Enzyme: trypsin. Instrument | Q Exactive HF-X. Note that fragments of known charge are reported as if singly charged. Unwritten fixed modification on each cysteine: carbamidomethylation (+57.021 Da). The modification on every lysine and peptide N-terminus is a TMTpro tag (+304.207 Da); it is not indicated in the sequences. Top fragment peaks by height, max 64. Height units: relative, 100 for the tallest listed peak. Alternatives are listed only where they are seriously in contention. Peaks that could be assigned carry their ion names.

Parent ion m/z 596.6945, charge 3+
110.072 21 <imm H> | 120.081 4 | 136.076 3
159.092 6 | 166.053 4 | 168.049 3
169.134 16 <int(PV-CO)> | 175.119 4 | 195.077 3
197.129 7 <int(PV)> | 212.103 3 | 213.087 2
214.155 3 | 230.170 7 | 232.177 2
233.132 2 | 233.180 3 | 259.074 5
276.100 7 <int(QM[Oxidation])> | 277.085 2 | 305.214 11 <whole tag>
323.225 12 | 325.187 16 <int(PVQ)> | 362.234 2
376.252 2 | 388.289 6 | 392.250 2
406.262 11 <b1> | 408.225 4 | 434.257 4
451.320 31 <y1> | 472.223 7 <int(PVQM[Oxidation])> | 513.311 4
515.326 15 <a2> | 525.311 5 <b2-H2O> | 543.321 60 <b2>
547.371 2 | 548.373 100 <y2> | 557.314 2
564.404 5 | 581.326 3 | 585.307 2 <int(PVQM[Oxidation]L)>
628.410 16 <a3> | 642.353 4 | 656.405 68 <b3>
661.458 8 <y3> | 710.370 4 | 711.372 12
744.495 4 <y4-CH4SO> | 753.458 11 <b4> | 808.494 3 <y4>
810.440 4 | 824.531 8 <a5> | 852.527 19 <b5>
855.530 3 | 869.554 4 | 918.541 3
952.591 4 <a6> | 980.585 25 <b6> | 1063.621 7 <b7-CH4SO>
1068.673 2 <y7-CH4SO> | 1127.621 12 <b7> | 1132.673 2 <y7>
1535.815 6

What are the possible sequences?
THLPVQM[Oxidation]LPK
Posterior probability: 99%

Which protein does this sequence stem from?
Sulfotransferase (LOC103051251, A0A9F2REM3), residues 62 to 71.

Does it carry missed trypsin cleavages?
No missed sites.